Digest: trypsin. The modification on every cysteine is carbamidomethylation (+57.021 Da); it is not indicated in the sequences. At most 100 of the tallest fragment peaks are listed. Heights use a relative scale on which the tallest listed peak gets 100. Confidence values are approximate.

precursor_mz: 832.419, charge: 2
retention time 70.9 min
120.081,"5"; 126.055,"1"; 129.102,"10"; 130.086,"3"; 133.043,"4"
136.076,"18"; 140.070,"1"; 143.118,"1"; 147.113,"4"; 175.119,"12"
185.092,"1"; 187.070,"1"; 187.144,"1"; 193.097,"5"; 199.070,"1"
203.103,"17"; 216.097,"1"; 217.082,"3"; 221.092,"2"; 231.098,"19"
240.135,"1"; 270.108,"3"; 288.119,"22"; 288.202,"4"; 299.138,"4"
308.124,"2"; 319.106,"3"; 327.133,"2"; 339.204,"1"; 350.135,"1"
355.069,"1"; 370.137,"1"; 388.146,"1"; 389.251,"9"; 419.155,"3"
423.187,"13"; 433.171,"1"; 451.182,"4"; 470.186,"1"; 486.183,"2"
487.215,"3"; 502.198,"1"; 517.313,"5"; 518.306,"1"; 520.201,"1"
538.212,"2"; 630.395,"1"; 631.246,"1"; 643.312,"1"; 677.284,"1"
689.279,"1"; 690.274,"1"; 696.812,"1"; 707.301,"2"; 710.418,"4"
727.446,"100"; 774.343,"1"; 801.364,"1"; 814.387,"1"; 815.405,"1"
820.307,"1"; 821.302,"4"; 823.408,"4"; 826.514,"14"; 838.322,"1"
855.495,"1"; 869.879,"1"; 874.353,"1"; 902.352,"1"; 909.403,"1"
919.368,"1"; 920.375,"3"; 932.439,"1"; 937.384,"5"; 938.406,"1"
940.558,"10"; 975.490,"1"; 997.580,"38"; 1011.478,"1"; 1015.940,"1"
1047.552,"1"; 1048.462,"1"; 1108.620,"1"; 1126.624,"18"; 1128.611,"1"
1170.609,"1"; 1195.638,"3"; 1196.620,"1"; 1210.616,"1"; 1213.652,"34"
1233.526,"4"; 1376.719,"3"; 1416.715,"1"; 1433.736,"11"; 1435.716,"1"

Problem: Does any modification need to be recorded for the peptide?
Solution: No.

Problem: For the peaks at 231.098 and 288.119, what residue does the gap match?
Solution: The gap equals 57.021 and corresponds to glycine (G), which has a residue mass of 57.021.

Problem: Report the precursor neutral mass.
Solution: 1662.823 Da; that is (m/z − 1.00728) times 2.

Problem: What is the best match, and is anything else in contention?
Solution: TEGYSEGNVPLQTLR (prob. 99%)

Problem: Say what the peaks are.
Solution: 136.08 -> imm Y | 175.12 -> y1 | 187.07 -> int(EG) | 193.10 -> int(GY-CO) | 199.07 -> int(SE-H2O) | 203.10 -> a2 | 217.08 -> int(SE) | 221.09 -> int(GY) | 231.10 -> b2 | 270.11 -> b3-H2O | 288.12 -> b3 | 288.20 -> y2 | 308.12 -> int(GYS) | 339.20 -> int(PLQ) | 350.14 -> int(EGY) | 388.15 -> int(SEGN) | 389.25 -> y3 | 423.19 -> a4 | 433.17 -> b4-H2O | 451.18 -> b4 | 517.31 -> y4 | 520.20 -> b5-H2O | 538.21 -> b5 | 630.40 -> y5 | 710.42 -> y6-NH3 | 727.45 -> y6 | 820.31 -> b8-H2O | 821.30 -> b8-NH3 | 823.41 -> prec-H2O^2 | 826.51 -> y7 | 838.32 -> b8 | 937.38 -> b9 | 940.56 -> y8 | 997.58 -> y9 | 1108.62 -> y10-H2O | 1126.62 -> y10 | 1195.64 -> y11-H2O | 1196.62 -> y11-NH3 | 1213.65 -> y11 | 1376.72 -> y12 | 1416.72 -> y13-NH3 | 1433.74 -> y13

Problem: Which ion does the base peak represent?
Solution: The peak at m/z 727.446 comes from y6, that is, the last 6 residues (PLQTLR), charge 1+.

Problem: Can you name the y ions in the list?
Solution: y1, y2, y3, y4, y5, y6, y7, y8, y9, y10, y11, y12 and y13.

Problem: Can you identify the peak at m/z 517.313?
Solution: m/z 517.313 corresponds to y4, i.e. the last 4 residues (QTLR), charge 1+.